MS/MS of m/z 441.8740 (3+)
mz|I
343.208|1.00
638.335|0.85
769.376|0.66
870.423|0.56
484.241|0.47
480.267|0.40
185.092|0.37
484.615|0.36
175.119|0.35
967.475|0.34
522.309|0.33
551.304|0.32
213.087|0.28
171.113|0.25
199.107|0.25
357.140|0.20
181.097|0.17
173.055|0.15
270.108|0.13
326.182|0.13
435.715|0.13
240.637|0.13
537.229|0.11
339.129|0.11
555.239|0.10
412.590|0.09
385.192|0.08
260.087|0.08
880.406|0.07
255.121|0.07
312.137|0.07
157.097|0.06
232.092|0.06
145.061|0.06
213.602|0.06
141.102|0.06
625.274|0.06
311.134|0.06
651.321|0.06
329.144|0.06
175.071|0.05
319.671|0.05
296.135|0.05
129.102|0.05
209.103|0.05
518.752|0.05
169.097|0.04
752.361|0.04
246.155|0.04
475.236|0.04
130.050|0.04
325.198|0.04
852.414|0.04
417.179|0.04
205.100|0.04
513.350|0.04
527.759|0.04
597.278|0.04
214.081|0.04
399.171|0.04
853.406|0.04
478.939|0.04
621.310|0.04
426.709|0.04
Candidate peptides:
#1 PDGSPTMSAHPAR, near certain, 99%
Modifications: none
Elemental formula: C54H86N18O19S
Theoretical neutral mass: 1322.6037 Da
Mass error: -2.7 ppm
Bond coverage: 11 of 12
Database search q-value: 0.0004
Protein: Nucleolar protein 10 (MARPO_0081s0079, A0A2R6WKJ1)
Position in protein: 22-34
Specificity: one end was not made by the enzyme
Order not fixed by the main ion series: P1-D2
Ion assignments:
ion	m/z
internal-PA-CO	141.102
internal-GS	145.061
internal-PA	169.097
internal-PT-CO	171.113
internal-DG	173.055
y1	175.119
internal-PT-H2O	181.097
a2	185.092
internal-PT	199.107
internal-AH	209.103
b2	213.087
y4++	240.637
y2	246.155
internal-DGS	260.087
b3	270.108
internal-SAH	296.135
y6++	319.671
y3-H2O	325.198
y3-NH3	326.182
a4	329.144
b4-H2O	339.129
y3	343.208
b4	357.140
y7++	385.192
internal-SPTM	417.179
y8-H2O++	426.709
y8++	435.715
y9-H2O++	475.236
y4	480.267
y9++	484.241
y10-H2O++	518.752
y10++	527.759
b6-H2O	537.229
y5	551.304
b6	555.239
y6-NH3	621.310
internal-PTMSAH	625.274
y6	638.335
y7	769.376
y8-H2O	852.414
y8	870.423
y9	967.475

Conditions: The sample was sourced from Marchantia polymorpha. Enzymatic digestion was performed using trypsin. These are HCD spectra acquired on Orbitrap Exploris 480.